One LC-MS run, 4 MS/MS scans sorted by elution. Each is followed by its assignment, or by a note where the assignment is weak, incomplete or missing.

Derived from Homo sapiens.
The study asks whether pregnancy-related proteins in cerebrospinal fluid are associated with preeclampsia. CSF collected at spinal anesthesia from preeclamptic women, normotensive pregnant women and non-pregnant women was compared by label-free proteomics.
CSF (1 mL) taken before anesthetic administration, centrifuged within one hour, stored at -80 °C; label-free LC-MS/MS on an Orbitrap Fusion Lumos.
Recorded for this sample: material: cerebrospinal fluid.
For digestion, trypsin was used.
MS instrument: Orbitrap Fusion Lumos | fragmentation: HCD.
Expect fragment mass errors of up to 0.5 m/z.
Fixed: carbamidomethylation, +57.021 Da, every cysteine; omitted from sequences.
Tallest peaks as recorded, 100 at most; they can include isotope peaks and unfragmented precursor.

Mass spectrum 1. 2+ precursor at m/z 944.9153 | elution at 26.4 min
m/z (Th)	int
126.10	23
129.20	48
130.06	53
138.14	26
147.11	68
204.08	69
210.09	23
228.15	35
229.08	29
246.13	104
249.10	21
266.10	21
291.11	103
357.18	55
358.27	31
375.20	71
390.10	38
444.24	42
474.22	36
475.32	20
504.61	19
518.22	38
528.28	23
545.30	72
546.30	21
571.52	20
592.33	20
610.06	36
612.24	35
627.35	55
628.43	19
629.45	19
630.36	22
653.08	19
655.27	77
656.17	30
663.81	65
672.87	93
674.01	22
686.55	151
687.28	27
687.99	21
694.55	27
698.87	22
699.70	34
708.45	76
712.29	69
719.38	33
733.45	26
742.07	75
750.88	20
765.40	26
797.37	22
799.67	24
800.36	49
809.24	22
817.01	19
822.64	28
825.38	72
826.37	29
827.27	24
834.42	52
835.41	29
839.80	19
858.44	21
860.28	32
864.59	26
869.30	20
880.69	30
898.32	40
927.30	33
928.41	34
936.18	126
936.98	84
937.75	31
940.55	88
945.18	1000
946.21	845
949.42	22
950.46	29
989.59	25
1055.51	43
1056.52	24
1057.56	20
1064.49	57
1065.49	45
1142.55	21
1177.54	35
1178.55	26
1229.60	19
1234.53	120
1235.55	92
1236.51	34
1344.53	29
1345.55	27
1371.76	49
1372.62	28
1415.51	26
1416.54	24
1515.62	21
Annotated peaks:
y13++	686.55
prec-H2O++	936.18
y12+	1234.53
y2+	246.13
b12++	672.87
y12+ isotope	1235.55
b5+	655.27
b13++	708.45
y5+	545.30
b7+	825.38
y3+	375.20
b6+	712.29
y1+	147.11
y10+	1064.49
y1-NH3+	130.06
y8+	834.42
y15++	800.36
y13+	1371.76
y1-H2O+	129.20
y10+ isotope	1065.49
b9+	1055.51
b4+	518.22
y4+	474.22
y2-H2O+	228.15
y11+	1177.54
b5+ isotope	656.17
y8+ isotope	835.41
b12+	1344.53
b7+ isotope	826.37
y13+ isotope	1372.62
b12+ isotope	1345.55
y11+ isotope	1178.55
b13+	1415.51
b13+ isotope	1416.54
b9+ isotope	1056.52
a7+	797.37
y9+	949.42
b10+	1142.55
y5+ isotope	546.30
y14++	750.88
b11+	1229.60
Match: CEVQ(+0.98)HGIDDSSDAVEVK, speculative

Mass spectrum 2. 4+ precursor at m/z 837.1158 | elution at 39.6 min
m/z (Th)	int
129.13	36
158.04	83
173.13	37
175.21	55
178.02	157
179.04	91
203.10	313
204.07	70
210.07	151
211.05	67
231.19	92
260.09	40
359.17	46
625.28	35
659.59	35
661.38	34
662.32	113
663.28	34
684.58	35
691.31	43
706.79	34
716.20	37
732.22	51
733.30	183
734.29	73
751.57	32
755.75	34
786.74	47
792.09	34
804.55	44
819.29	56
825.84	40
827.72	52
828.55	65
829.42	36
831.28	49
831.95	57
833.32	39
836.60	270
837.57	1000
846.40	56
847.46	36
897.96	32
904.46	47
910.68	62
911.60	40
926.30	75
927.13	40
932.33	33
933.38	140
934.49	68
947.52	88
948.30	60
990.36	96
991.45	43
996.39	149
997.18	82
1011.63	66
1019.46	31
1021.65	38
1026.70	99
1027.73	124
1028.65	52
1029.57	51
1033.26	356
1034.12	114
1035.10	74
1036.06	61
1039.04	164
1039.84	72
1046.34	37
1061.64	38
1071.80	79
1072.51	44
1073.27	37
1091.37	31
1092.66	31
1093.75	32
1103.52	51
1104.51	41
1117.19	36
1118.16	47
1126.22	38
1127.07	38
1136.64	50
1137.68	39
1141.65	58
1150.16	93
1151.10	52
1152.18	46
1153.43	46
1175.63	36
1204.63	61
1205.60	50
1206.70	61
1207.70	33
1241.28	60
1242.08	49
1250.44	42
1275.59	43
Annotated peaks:
y26-H2O+++ or y26-NH3+++	1033.26
a2+	203.10
y6+	733.30
y26+++	1039.04
y3++	210.07
y25+++	996.39
y8+	933.38
y5+	662.32
b19++	1150.16
b2+	231.19
y6+ isotope	734.29
y8+ isotope	934.49
y11+	1204.63
b20++	1206.70
y7+	846.40
y1+	175.21
y10+	1103.52
y20++	1136.64
y11+ isotope	1205.60
b3+	359.17
y12+	1275.59
y10+ isotope	1104.51
y9+	1046.34
y7+ isotope	847.46
y5+ isotope	663.28
Match: MVQEQCCHSQLEELHCATGISLANEQ(+0.98)DR isolated at M+1, good
Theoretical neutral mass: 3343.4326 Da
Share of listed intensity explained: 33%
Protein: Fibulin-1 (FBLN1, P23142)
Residues: 63-90
Protein's organism: Homo sapiens
Order taken from the database: M1-V2, E4-H8, S9-C16, N24-E25, Q26-D27

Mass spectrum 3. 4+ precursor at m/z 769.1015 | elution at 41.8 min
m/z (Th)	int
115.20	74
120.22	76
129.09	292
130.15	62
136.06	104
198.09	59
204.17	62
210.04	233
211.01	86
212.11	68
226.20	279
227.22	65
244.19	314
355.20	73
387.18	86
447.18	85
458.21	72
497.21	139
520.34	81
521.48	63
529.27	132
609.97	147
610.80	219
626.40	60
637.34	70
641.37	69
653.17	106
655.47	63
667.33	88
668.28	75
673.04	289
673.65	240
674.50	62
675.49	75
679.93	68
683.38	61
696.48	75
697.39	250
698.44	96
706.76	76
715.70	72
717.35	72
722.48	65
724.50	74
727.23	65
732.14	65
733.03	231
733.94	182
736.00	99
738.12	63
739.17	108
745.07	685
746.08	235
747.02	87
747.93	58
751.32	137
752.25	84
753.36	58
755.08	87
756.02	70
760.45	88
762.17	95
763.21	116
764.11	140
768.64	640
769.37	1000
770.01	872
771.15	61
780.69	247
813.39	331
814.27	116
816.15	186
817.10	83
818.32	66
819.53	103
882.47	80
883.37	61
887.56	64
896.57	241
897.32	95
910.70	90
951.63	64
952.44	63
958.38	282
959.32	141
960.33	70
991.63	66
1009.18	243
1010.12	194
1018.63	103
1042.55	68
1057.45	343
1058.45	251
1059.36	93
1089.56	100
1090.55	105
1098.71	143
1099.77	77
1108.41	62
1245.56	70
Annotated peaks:
y13++	745.07
b8+	1057.45
y2+	244.19
y1-H2O+	129.09
y18+++	673.04
b7+	958.38
y2-H2O+	226.20
y6+	697.39
y14++	780.69
y18++	1009.18
y15++	816.15
b7+ isotope	959.32
b8++	529.27
immonium Y	136.06
y6+ isotope	698.44
b3-H2O+	387.18
b4+	520.34
y8+	882.47
immonium F	120.22
y3-H2O+	355.20
y9+	1042.55
b11++	722.48
b5+	683.38
Match: KLYDYCDVPQ(+0.98)CAAPSFDCGKPQVEPK, tentative; or KLYDYCDVPQCAAPSFDCGKPQVEPK isolated at M+1, speculative; or KLYDYCDVPQCAAPSFDCGKPQ(+0.98)VEPK, speculative

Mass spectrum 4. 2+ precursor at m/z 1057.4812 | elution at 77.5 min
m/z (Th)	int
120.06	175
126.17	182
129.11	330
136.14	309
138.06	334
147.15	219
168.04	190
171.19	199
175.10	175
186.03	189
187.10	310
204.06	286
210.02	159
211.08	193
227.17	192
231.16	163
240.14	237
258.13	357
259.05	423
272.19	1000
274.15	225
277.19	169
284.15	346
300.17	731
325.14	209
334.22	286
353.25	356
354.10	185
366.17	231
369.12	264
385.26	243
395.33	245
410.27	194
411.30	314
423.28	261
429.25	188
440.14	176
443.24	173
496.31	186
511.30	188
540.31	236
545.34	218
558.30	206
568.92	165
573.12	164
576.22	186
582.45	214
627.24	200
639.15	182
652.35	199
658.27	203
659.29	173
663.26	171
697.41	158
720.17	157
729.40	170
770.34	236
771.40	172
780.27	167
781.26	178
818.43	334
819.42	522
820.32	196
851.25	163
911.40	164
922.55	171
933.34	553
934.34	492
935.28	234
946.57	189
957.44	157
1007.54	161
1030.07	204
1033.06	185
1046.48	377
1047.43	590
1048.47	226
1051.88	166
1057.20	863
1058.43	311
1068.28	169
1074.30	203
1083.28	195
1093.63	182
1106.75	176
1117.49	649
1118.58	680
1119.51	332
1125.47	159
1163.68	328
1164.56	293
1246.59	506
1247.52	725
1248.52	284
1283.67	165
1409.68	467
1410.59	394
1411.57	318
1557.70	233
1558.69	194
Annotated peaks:
y2+	272.19
y9+	1117.49
y7+	933.34
y10+	1246.59
y11+	1409.68
b2+	259.05
y11+ isotope	1410.59
y8+	1046.48
y6+	818.43
immonium Y	136.14
y3+	385.26
b5-H2O+	540.31
y4+	545.34
b5+	558.30
y5+	658.27
b4+	429.25
immonium F	120.06
y1+	175.10
a2+	231.16
b7-NH3+	851.25
Match: EQ(+0.98)LGEFYEALDCLCIPR, fair